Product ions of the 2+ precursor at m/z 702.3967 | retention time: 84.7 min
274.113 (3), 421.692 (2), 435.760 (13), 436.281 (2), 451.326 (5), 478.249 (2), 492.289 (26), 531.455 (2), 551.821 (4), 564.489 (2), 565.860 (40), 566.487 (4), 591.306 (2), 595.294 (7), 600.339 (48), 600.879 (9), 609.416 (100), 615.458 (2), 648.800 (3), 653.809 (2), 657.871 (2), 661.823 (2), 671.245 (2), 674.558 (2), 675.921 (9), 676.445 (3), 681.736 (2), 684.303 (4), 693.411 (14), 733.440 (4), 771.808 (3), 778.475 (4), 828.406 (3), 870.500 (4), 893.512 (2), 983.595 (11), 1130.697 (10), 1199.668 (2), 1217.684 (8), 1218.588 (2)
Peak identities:
ion	m/z
b5 2+	435.760
b6 2+	492.289
b8-H2O 2+	600.339
b9 2+	657.871
parent-H2O 2+	693.411
b4	733.440
b5	870.500
b6	983.595
b7	1130.697
b8-H2O	1199.668
b8	1217.684
Possible identities:
- [+304.2071]-LISDHLFSPA (very strong)
Mods: a TMTpro tag on the N-terminus
Elemental formula: C59[13C]7H103N13[15N]2O18
Mass error: +0.5 ppm
Matched intensity: 39%
Backbone bonds with an ion: 6 of 9
Measured neutral mass: 1402.779 Da

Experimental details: The sample was obtained from Streptomyces formicae. Experimental condition: material: whole-cell biomass; medium: SFM agar; time: 5 days growth. enzyme=trypsin. MS/MS on Orbitrap Eclipse, fragmentation by CID.